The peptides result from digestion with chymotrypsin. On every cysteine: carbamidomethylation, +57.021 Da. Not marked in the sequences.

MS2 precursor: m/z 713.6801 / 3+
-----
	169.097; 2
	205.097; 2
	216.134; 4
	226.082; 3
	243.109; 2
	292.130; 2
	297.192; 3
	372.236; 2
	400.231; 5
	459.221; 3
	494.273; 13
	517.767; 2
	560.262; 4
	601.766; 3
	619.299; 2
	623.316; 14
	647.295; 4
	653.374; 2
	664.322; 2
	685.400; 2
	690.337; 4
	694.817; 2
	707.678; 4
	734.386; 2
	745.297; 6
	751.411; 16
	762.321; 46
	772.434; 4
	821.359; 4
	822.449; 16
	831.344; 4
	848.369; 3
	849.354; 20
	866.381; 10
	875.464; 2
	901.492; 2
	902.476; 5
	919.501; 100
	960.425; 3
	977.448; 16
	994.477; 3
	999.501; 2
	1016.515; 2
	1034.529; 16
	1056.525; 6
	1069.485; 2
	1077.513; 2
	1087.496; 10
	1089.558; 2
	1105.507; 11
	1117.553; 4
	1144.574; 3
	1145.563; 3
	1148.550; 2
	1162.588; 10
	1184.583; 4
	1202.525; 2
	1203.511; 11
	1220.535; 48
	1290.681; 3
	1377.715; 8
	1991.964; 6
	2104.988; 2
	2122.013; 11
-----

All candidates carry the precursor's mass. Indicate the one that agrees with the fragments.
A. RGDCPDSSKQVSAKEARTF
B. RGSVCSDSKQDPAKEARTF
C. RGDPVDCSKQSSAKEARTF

B, peptide RGSVCSDSKQDPAKEARTF. Looking at matched b and y ions, we get 5 for A, 19 for B and 5 for C.

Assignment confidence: 0.99
Identified fragments:
919.501 y8
1220.535 b11
762.321 b7
849.354 b8
977.448 b9
1034.529 y9
751.411 y6
822.449 y7
623.316 y5
494.273 y4
1105.507 b10
1203.511 b11-NH3
1087.496 b10-H2O
1162.588 y10
1377.715 y12
745.297 b7-NH3
902.476 y8-NH3
400.231 b4
216.134 int SK
707.678 p-H2O(3+)
821.359 a8
831.344 b8-H2O
560.262 b5
647.295 b6
1145.563 y10-NH3
1144.574 y10-H2O
1290.681 y11
601.766 b11-H2O(2+)
459.221 int DSKQ
960.425 b9-NH3
297.192 int PAK
372.236 a4
653.374 int PAKEAR
901.492 y8-H2O
619.299 a6
1077.513 a10
169.097 int PA
694.817 b13(2+)
1202.525 b11-H2O
734.386 y6-NH3
1016.515 y9-H2O
517.767 y9(2+)